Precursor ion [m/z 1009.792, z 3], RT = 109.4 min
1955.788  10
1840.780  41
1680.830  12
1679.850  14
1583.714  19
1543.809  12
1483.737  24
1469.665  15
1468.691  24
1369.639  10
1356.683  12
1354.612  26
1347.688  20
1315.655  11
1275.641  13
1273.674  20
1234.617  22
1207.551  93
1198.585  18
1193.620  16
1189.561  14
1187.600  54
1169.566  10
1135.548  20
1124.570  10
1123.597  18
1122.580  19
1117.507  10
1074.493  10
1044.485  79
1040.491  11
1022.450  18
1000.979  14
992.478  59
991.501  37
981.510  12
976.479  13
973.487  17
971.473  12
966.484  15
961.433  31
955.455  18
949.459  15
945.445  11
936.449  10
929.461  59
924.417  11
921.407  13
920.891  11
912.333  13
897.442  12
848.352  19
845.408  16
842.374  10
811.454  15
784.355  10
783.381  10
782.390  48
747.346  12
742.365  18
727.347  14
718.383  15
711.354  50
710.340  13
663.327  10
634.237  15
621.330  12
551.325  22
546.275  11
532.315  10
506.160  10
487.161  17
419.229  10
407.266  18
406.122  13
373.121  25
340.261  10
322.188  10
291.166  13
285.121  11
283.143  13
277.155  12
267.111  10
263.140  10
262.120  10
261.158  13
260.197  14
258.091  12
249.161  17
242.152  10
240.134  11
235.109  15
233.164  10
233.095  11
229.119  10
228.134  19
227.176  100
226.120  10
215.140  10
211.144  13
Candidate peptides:
1) LLLNM[Oxidation]DEKVDPC[Carbamidomethyl]DNFYDFAC[Carbamidomethyl]GSFLK [0.99]
Chemical formula: C134H199N31O43S3
Monoisotopic mass: 3026.3500 Da
Matched intensity: 39%
Order not fixed by the main ion series: N4-E7, K8-V9, P11-C12, D13-N14, G21-S22, L24-K25
Peaks accounted for: 260.20 = y2; 407.27 = y3; 551.33 = y5; 711.35 = y6; 782.39 = y7; 929.46 = y8; 1044.49 = y9; 1207.55 = y10; 1354.61 = y11; 1583.71 = y13; 1840.78 = y15; 920.89 = y15²⁺; 1955.79 = y16; 227.18 = b2; 340.26 = b3; 845.41 = b7; 1187.60 = b10; 1123.60 = b10-CH4SO; 373.12 = int DPC[Carbamidomethyl]; 487.16 = int PC[Carbamidomethyl]DN; 506.16 = int NM[Oxidation]DE

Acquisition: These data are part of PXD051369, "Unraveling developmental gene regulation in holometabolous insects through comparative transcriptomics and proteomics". The sample derives from Bombyx mori. The sample: material: whole animal; time: pupa, day 3 post-pupation; stage: pupa. The protein sample was treated with trypsin for digestion. Recorded with HCD fragmentation (instrument: Orbitrap Exploris 480).